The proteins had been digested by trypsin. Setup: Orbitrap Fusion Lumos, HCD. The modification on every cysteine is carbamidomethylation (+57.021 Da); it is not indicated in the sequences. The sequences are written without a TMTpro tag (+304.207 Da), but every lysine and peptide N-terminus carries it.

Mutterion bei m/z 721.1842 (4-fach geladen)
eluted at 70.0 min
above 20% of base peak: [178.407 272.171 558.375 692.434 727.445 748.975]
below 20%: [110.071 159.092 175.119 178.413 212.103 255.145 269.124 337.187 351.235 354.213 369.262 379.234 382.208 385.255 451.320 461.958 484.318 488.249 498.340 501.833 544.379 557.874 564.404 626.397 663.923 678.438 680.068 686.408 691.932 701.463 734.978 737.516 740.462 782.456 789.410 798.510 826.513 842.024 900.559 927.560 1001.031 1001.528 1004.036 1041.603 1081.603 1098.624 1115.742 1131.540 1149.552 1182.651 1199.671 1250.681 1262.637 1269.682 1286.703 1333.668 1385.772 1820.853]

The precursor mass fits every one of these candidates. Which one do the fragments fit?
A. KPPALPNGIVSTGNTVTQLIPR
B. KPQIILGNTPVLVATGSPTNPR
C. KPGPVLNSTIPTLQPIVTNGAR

Answer A: KPPALPNGIVSTGNTVTQLIPR. Compare the matched b and y ions: 23 for A, 4 for B and 3 for C.

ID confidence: 99%
Annotation: y1 (175.119) | internal PN (212.103) | y2-NH3 (255.145) | internal PNG (269.124) | y2 (272.171) | b1++ (369.262) | internal PPAL (379.234) | internal LPNG (382.208) | y3 (385.255) | y4 (498.340) | b4++ (501.833) | b5++ (558.375) | y5 (626.397) | b7++ (663.923) | b8++ (692.434) | y6 (727.445) | b1 (737.516) | b9-NH3++ (740.462) | b9++ (748.975) | b10++ (798.510) | y7 (826.513) | b11++ (842.024) | y8 (927.560) | y9 (1041.603) | y10-NH3 (1081.603) | y10 (1098.624) | b5 (1115.742) | y11-NH3 (1182.651) | y11 (1199.671) | y12-NH3 (1269.682) | y12 (1286.703) | y13 (1385.772)